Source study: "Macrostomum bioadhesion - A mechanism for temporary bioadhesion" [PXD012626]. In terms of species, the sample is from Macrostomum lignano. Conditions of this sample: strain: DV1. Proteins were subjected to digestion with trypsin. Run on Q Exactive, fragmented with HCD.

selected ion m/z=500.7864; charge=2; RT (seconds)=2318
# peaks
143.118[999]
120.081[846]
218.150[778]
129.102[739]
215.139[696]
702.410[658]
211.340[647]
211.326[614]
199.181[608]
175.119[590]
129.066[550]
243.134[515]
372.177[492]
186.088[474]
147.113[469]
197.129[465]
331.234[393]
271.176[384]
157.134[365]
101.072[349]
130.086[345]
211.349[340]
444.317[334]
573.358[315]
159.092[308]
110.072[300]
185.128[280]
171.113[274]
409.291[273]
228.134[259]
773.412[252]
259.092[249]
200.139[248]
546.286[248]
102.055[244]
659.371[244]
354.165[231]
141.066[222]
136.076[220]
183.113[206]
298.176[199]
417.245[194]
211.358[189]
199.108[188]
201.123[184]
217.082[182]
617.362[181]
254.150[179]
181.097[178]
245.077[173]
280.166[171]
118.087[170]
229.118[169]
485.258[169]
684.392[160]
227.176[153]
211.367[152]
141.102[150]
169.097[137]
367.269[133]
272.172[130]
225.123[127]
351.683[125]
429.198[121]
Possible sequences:
#1 AGGLEELIAK, 99%
Modifications: none; Molecular formula: C44H77N11O15; Calculated mass: 999.5601 Da; Precursor error: -1.8 ppm; Explained intensity: 36%; Bonds covered: 8 of 9; Protein: Glutaredoxin domain-containing protein (BOX15_Mlig028047g2, A0A267GBU1); Protein positions: 143-152; Precursor neutral mass: 999.558 Da
Peak labels: {"147.113": "y1", "218.150": "y2", "331.234": "y3", "444.317": "y4", "573.358": "y5", "702.410": "y6", "129.066": "b2", "186.088": "b3", "129.102": "y1-18", "130.086": "y1-17", "200.139": "y2-18", "201.123": "y2-17", "684.392": "y6-18", "101.072": "a2", "228.134": "int GGL", "354.165": "int LEE-18", "372.177": "int LEE", "429.198": "int GLEE", "485.258": "int LEEL", "102.055": "immonium E"}